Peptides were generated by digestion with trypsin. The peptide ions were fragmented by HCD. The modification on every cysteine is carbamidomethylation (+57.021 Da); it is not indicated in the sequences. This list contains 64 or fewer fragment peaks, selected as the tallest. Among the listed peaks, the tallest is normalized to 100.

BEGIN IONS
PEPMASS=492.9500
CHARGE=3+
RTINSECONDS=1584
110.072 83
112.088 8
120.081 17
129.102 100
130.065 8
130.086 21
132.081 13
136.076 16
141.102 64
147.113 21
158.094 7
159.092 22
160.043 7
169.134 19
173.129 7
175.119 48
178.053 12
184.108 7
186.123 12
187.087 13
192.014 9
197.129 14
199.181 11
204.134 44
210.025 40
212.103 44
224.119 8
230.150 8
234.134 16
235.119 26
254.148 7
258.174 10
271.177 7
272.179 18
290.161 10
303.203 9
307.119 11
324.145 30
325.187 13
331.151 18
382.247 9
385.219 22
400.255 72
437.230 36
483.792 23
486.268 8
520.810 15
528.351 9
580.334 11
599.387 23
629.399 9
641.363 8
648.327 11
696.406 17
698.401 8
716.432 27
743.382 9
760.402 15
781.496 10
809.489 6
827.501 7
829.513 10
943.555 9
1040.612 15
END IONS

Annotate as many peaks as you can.
| m/z | ion |
|---|---|
| 110.07 | imm(H) |
| 129.10 | y1-H2O |
| 130.09 | y1-NH3 |
| 147.11 | y1 |
| 159.09 | imm(W) |
| 186.12 | y2-H2O |
| 204.13 | y2 |
| 254.15 | internal PVG |
| 272.18 | a2 |
| 303.20 | y3 |
| 325.19 | internal PNI |
| 382.25 | y4-H2O |
| 400.26 | y4 |
| 437.23 | b3 |
| 520.81 | y10++ |
| 528.35 | y5 |
| 580.33 | y11-H2O++ |
| 629.40 | y6 |
| 641.36 | internal PNISTK |
| 648.33 | b5 |
| 716.43 | y7 |
| 829.51 | y8 |
| 943.56 | y9 |
| 1040.61 | y10 |

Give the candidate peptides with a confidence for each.
LWHPNISTKPVGK
Est. probability: 99%

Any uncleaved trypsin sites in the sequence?
It has none.